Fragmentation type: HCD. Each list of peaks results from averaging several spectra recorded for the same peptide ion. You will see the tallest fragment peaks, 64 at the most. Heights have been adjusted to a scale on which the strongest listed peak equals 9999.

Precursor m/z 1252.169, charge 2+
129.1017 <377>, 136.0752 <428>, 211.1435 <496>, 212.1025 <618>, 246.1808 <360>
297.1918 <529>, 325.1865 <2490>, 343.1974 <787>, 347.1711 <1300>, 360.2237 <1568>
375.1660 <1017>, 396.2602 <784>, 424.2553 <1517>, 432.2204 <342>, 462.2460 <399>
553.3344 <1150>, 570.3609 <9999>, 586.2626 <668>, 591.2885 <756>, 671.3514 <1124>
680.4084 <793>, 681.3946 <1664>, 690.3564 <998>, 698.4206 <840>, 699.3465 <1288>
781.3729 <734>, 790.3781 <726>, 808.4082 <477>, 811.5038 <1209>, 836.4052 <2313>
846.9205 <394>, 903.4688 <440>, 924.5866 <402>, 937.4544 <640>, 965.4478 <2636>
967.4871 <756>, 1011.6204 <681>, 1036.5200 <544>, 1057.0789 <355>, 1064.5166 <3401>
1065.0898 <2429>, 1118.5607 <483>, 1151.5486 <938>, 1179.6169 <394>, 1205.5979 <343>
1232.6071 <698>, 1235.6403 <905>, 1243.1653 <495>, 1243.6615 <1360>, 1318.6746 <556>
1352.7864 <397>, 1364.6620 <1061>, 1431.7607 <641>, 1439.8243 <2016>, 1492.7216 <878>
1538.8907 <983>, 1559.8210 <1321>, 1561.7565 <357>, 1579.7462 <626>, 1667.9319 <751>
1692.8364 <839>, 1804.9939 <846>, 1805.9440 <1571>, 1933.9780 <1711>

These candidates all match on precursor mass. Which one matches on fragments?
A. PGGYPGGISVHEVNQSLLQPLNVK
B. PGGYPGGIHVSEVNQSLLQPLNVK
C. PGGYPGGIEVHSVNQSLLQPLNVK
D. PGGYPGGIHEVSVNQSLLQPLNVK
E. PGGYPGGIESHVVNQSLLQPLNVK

D

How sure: confident, 99%
Labelled peaks: 570.36: y5, 1064.52: b11, 965.45: b10, 325.19: internal-PLN, 1065.09: y20^2+, 836.41: b9, 1439.82: y13, 1933.98: b19, 681.39: y6-17, 360.22: y3, 424.26: internal-PLNV, 1243.66: precursor-17^2+, 347.17: a4, 699.35: b8, 811.50: y7, 553.33: y5-17, 671.35: a8, 1364.66: b14, 375.17: b4, 1538.89: y14, 1151.55: b12, 1492.72: b15, 1804.99: y16, 698.42: y6, 1692.84: b17, 343.20: y3-17, 591.29: internal-PGGIHE, 967.49: b19^2+, 1667.93: y15, 781.37: b16-18^2+, 790.38: b16^2+, 1232.61: b13-18, 1011.62: y9, 586.26: b7, 937.45: a10, 1579.75: b16, 212.10: b3, 1036.52: a11, 211.14: internal-PL, 1243.17: precursor-18^2+, 808.41: a9, 903.47: b18^2+, 136.08: Imm-Y, 924.59: y8, 462.25: internal-PGGIH, 1352.79: y12, 846.92: b17^2+, 129.10: y1-18, 246.18: y2